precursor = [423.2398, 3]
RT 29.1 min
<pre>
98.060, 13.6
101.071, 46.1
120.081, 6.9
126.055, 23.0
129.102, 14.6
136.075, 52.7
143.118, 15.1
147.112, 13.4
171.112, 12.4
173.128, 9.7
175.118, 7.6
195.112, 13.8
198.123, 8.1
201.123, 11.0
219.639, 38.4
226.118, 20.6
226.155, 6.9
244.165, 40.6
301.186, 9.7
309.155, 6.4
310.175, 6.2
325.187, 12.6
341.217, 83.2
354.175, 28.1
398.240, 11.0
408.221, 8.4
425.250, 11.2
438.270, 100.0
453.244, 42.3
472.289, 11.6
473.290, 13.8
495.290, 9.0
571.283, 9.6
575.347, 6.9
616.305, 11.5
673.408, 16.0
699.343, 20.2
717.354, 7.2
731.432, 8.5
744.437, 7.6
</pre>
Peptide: [+57.0215]-APQVYTIPPPK - medium, 75%
Precursor neutral mass: 1266.698 Da
Fragment ions: 101.071 a1; 129.102 y1-H2O; 136.075 immonium Y; 147.112 y1; 171.112 y3²⁺; 195.112 int. PP; 198.123 a2; 219.639 y4²⁺; 226.118 b2; 226.155 y2-H2O; 244.165 y2; 325.187 int. PQV; 341.217 y3; 354.175 b3; 425.250 a4; 438.270 y4; 453.244 b4; 616.305 b5; 699.343 b6-H2O; 717.354 b6

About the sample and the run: Peptides were produced with trypsin as the protease. Fragmentation: HCD; instrument: Q Exactive.